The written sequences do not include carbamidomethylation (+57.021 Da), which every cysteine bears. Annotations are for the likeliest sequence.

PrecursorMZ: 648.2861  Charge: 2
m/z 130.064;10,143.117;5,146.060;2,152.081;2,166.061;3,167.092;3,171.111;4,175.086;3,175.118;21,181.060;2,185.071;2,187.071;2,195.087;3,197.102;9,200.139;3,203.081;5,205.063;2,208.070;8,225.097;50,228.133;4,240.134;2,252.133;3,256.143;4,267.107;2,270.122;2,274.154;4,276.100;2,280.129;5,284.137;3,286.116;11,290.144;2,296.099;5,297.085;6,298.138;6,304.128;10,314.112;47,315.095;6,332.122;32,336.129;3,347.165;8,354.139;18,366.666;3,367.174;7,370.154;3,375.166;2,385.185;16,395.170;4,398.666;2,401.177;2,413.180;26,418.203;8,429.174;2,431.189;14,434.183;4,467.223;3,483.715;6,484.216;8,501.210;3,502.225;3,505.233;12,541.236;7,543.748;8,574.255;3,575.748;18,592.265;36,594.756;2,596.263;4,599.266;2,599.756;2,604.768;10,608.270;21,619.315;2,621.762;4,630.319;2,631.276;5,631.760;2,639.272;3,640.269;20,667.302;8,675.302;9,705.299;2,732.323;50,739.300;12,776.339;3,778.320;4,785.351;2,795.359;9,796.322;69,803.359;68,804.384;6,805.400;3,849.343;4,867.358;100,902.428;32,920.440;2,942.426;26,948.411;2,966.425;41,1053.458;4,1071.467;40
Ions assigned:
175.118 y1
467.223 y3
596.263 y4
667.302 y5
795.359 y6
942.426 y7
1071.467 y8
604.768 y9²⁺
225.097 b2
354.139 b3
501.210 b4
1053.458 y8-H2O
336.129 b3-H2O
197.102 a2
639.272 precursor-H2O²⁺
Top hit: SHEFQAEYER
Estimated probability: 0.99
Mods: none; Elemental formula: C56H78N16O20; Calculated mass: 1294.5578 Da; Precursor error: -0.1 ppm; Matched intensity: 19%; Backbone bonds with an ion: 8 of 9; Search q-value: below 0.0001; Taxon: Caenorhabditis elegans; Residues whose order the peaks leave open: Y8-E9

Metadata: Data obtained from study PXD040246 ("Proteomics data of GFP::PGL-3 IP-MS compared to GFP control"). Biological source: Caenorhabditis elegans. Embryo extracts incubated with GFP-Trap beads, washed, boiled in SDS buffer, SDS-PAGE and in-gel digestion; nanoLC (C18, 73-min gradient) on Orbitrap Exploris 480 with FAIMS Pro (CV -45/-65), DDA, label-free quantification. The digesting enzyme was trypsin. Acquisition: HCD on Orbitrap Exploris 480.